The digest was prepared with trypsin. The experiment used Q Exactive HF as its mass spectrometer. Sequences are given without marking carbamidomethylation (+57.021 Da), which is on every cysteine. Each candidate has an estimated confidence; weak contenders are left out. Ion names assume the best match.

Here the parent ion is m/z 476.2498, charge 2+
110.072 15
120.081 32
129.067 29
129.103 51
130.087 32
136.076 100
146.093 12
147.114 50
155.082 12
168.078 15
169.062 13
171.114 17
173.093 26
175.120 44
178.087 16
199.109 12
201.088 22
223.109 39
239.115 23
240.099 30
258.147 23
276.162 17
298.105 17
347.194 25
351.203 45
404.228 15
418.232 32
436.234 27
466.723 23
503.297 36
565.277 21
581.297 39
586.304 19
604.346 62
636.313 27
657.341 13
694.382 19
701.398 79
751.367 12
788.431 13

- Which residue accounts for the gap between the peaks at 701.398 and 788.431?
  The interval measures 87.033 and matches serine (S), residue mass 87.032.

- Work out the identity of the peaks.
  136.076 immonium Y, 701.398 y6, 604.346 y5, 351.203 y6 2+, 175.120 y1, 223.109 a2, 503.297 y4, 404.228 y3, 788.431 y7

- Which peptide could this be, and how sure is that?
    YSPTVQTR: 99%

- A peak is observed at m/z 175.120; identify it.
  The ion at m/z 175.120 is y1, corresponding to the last residue (R), charge 1+.